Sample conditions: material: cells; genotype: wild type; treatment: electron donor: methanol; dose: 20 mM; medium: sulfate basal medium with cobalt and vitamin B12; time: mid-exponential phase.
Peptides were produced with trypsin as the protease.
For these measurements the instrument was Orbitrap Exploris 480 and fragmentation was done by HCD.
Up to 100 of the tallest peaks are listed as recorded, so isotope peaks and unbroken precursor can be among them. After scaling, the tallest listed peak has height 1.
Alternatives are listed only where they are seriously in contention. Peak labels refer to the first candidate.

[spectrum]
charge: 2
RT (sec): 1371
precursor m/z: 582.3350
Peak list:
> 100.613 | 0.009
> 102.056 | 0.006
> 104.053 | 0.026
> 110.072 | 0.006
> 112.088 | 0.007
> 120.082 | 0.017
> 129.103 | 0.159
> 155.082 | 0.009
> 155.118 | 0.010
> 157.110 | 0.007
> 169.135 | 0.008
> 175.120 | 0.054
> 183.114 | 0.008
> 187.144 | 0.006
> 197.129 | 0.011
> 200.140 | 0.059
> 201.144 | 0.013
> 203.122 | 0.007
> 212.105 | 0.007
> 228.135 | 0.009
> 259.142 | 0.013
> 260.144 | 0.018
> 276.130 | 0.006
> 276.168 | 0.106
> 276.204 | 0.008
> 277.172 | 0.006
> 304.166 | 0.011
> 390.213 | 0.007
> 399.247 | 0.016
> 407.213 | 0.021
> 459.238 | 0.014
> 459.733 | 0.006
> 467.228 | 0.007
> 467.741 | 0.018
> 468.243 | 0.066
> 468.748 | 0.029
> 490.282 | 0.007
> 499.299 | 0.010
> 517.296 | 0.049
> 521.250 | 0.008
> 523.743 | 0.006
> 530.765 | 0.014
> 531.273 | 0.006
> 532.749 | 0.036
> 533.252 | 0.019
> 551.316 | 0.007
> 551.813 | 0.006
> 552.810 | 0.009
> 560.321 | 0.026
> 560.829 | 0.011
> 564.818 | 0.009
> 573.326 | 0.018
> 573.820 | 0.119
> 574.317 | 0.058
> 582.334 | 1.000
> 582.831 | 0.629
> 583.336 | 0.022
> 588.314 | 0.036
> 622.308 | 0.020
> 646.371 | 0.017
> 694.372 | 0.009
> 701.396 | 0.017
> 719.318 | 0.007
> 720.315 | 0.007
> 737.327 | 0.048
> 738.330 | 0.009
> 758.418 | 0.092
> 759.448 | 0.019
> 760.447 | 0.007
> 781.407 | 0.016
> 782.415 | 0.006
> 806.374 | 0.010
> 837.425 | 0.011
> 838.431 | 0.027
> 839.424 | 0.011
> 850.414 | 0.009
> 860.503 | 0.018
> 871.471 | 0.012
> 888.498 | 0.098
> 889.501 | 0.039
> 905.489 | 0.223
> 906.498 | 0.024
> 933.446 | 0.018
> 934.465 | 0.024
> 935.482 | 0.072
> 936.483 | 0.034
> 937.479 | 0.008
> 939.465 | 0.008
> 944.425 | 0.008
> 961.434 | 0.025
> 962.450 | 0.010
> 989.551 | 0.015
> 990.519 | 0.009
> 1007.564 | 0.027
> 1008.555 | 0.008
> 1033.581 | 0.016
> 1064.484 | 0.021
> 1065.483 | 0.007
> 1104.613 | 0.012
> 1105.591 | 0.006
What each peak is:
175.120 y(1) +R
276.168 y(2) +T
1007.564 y(8)
499.299 b(4)
646.371 b(5) +F
759.448 b(6) +L
888.498 b(7) +E
989.551 b(8) +T
157.110 y(1)-18
259.142 y(2)-17
990.519 y(8)-17
871.471 b(7)-17
860.503 a(7)
573.326 parent-18^2+
573.820 parent-17^2+
582.334 parent^2+
102.056 imm E
112.088 imm R-17
120.082 imm F
277.172 y(2) iso1
574.317 parent-17^2+ iso1
582.831 parent^2+ iso1
583.336 parent^2+ iso2
760.447 b(6) iso1
889.501 b(7) iso1
Top hit: RTLQFLETR (prob. 99%)
Mods: none
Formula: C51H86N16O15
Calculated monoisotopic mass: 1162.6459 Da
Cleavages seen: 6 of 8
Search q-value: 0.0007
Neutral mass: 1162.655 Da
Order not shown by the fragments: T2-Q4
Apparently also in the isolation window: MKFGLGQVER, charge 2, m/z 582.82; its peaks: b(2) 260.144, b(3) 407.213, y(5) 588.314, y(6) 701.396, y(7) 758.418, y(8) 905.489, y(9) 1033.581